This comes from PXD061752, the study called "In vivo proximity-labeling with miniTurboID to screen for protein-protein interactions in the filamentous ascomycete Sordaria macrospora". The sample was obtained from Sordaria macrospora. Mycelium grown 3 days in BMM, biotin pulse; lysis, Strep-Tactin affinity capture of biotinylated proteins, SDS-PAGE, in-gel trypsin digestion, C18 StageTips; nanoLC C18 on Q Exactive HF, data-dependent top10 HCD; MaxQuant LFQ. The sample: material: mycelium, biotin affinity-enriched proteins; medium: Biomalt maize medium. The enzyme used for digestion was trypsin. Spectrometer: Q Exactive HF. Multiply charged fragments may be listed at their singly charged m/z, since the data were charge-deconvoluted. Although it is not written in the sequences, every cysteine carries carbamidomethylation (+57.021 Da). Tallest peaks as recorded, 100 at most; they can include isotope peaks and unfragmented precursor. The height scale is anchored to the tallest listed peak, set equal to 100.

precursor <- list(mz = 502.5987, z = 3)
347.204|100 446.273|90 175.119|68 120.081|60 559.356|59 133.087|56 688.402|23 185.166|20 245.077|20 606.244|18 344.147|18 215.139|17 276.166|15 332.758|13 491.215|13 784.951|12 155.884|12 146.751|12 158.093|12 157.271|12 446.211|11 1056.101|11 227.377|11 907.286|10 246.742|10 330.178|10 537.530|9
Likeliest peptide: VDFDEVLEIVATR
P(correct): 99%
Calculated mass: 1504.7773 Da
Backbone bonds with an ion: 7 of 12
Source protein: Phosphatidate cytidylyltransferase (SMACR_07265, A0A8S8ZM23)
Location: 409-421
Organism: Sordaria macrospora
Residues the ladder does not order: V1-E5, V6-L7
Peak labels:
* 175.119 = y1
* 276.166 = y2
* 347.204 = y3
* 446.273 = y4
* 559.356 = y5
* 688.402 = y6
* 606.244 = b5
* 158.093 = y1-NH3
* 330.178 = y3-NH3
* 245.077 = int DE
* 344.147 = int DEV
* 491.215 = int FDEV
* 120.081 = Imm-F